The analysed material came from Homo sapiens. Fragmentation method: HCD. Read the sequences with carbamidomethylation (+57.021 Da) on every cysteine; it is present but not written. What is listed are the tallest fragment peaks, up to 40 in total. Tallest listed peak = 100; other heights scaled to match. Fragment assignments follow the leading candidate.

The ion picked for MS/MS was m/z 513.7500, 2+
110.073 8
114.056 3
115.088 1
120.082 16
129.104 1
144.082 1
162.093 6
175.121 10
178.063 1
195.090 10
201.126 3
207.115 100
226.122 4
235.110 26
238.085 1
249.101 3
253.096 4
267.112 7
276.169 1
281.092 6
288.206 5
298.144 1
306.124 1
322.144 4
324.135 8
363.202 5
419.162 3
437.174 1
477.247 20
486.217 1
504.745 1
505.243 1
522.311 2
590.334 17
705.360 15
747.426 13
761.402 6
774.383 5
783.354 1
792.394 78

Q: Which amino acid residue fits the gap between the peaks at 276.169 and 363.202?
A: They sit 87.033 apart, and that matches serine (S) (residue mass 87.032).

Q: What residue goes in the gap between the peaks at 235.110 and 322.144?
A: The observed gap, 87.034, agrees with the residue mass of serine (S), 87.032.

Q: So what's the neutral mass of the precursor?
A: The neutral mass is 1025.485 Da, from (m/z − 1.00728) × 2.

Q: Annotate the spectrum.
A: 175.121: y1; 276.169: y2; 363.202: y3; 477.247: y4; 590.334: y5; 705.360: y6; 792.394: y7; 235.110: b2; 322.144: b3; 437.174: b4; 774.383: y7-H2O; 419.162: b4-H2O; 207.115: a2; 504.745: p-H2O²⁺; 505.243: p-NH3²⁺; 120.082: imm F

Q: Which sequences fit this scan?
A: SFSDLNSTR
Certainty: 99%

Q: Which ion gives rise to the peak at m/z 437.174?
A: The ion b4 gives the peak at m/z 437.174; it corresponds to the first 4 residues (SFSD), charge 1+.